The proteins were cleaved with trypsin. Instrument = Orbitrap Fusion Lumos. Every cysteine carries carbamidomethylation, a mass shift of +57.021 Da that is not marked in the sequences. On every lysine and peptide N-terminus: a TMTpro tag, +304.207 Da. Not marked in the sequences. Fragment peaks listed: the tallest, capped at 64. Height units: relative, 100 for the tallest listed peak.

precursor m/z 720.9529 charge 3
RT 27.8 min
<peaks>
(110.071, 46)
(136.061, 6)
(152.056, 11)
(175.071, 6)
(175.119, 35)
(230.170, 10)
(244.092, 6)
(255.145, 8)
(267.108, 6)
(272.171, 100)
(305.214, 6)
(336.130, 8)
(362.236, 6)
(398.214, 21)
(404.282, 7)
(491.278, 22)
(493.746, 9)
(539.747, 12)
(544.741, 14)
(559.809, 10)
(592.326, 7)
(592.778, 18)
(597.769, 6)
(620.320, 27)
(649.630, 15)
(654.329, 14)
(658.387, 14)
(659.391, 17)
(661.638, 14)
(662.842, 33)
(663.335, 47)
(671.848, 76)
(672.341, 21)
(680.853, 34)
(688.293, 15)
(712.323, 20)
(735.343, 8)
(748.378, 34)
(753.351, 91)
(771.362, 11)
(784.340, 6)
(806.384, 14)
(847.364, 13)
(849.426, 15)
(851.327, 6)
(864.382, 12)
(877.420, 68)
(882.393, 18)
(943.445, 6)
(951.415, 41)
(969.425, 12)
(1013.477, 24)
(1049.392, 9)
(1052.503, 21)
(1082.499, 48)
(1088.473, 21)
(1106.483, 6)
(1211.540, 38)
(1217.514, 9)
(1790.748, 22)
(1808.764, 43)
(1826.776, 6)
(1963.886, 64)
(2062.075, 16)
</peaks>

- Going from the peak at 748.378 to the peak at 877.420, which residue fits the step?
  The peaks are 129.042 apart, matching glutamate (E) with residue mass 129.043.

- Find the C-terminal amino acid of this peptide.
  Arginine, written R.

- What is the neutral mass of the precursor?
  2159.837 Da = 3 × (m/z − 1.00728).

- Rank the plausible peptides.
  GEEQEHS[Phospho]EPEEGS[Phospho]PR
ID confidence: 0.99

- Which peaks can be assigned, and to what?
  110.07	immonium H
175.12	y1
255.15	y2-NH3
272.17	y2
305.21	cleaved tag
362.24	b1
398.21	y4-H3PO4
491.28	b2
592.33	a3
620.32	b3
688.29	p-H3PO4+++
748.38	b4
753.35	y7-H3PO4
784.34	b11-H3PO4++
849.43	a5
851.33	y7
877.42	b5
882.39	y8-H3PO4
1049.39	y9-H3PO4

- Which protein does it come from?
  G patch domain-containing protein 8 (Gpatch8, A2A6A1), residues 1173 to 1187.

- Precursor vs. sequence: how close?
  Taking 720.9530 as the calculated m/z, the error equals -0.1 ppm.